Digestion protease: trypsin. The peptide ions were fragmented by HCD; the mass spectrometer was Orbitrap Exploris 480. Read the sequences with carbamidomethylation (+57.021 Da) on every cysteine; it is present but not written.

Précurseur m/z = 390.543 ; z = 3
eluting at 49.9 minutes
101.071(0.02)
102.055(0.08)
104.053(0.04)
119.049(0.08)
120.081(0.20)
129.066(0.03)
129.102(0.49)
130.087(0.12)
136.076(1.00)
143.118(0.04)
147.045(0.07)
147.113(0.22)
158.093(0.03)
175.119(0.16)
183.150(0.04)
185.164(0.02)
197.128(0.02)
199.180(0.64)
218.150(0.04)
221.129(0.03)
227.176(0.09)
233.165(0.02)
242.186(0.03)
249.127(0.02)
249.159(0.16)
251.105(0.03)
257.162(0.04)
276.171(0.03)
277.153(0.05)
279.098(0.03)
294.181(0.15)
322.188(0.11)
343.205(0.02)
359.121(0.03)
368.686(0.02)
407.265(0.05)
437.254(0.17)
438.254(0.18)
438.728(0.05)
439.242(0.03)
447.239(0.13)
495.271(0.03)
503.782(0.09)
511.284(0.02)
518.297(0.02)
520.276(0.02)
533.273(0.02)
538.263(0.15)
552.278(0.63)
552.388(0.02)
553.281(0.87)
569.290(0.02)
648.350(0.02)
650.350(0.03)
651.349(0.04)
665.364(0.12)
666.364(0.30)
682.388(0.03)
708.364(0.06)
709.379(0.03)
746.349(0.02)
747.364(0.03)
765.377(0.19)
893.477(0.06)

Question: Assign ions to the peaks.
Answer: 102.06 (imm(E)), 120.08 (imm(F)), 129.10 (y1-H2O), 130.09 (y1-NH3), 136.08 (imm(Y)), 147.11 (y1), 249.16 (a2), 276.17 (y2-H2O), 277.15 (b2), 294.18 (y2), 359.12 (internal DNE), 407.27 (y3), 438.73 (b7^2+), 447.24 (y7^2+), 495.27 (y8-NH3^2+), 503.78 (y8^2+), 518.30 (y4-H2O), 520.28 (b4), 650.35 (y5), 747.36 (y6-H2O), 765.38 (y6), 893.48 (y7)

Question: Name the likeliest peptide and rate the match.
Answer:
#1 YLKDNELFK [secure, 99%]

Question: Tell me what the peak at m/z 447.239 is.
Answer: It is y7^2+ at m/z 447.239: the last 7 residues (KDNELFK), charge 2+.

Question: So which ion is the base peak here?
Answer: The peak at m/z 136.076 comes from imm(Y), that is, the immonium ion of tyrosine.

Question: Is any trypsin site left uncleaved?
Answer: 1, located after K3.

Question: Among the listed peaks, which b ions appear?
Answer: b2, b4 and b7.